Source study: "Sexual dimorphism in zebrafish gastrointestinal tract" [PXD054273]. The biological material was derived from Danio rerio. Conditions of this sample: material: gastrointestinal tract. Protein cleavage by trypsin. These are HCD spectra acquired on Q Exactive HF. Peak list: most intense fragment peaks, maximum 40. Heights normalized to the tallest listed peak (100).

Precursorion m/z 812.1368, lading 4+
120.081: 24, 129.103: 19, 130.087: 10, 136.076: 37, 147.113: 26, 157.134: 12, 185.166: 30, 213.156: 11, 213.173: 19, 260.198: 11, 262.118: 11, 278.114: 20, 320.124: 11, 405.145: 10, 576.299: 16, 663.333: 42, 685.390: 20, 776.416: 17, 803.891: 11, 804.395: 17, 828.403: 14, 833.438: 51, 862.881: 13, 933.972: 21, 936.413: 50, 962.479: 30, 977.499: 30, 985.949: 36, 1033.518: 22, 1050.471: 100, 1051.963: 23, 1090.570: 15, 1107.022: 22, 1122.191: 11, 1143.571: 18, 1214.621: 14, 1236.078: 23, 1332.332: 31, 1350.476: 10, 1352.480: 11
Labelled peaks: y1 +K at 147.113 | y5 at 576.299 | y6 +S at 663.333 | y7 +L at 776.416 | y8 +G at 833.438 | y9 +E at 962.479 | y10 +A at 1033.518 | b2 +YN at 278.114 | b16^2 at 936.413 | b17^2 +V at 985.949 | b18^2 +E at 1050.471 | b19^2 +L at 1107.022 | y1-H2O at 129.103 | y1-NH3 at 130.087 | immonium Y at 136.076
Interpretation: YNVPVDHPRPESYSDDVELAEGLSTEAQK
Confidence: 90%
Lower-ranked matches: nothing close
Elemental formula: C140H213N37O52 | Monoisotopic mass: 3244.5160 Da | Share of listed intensity explained: 54% | Backbone bonds with an ion: 11 of 28 | From protein: Trehalase (treh, A0A8M1PUG5) | Protein's organism: Danio rerio | Neutral mass: 3244.518 Da